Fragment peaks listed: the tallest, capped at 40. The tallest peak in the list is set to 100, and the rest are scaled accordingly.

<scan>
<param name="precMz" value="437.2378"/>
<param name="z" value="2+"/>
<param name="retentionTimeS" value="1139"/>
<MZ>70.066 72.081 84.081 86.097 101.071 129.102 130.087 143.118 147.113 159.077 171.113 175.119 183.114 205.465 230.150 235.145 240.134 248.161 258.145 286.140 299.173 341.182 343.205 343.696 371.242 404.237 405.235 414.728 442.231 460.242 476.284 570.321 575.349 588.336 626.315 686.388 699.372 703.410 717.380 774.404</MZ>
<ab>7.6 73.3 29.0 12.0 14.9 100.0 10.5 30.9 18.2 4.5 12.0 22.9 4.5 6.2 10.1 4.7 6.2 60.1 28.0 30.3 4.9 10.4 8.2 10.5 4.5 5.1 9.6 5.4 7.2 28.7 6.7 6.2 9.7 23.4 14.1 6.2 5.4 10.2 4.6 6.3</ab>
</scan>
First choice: (+57.02)-VEKPDTK (65%)
Observed mass: 872.461 Da
Assigned peaks:
147.113,y1
248.161,y2
460.242,y4
588.336,y5
717.380,y6
286.140,b2
626.315,b5
130.087,y1-NH3
230.150,y2-H2O
442.231,y4-H2O
570.321,y5-H2O
699.372,y6-H2O
129.102,a1
258.145,a2
341.182,int(KPD)
70.066,imm P
72.081,imm V
84.081,imm K-NH3

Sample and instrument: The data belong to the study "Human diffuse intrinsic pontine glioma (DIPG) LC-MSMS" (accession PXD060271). The sample is from Homo sapiens. Enzyme used for proteolysis: trypsin. Tandem mass spectra were obtained on Q Exactive HF by means of HCD fragmentation.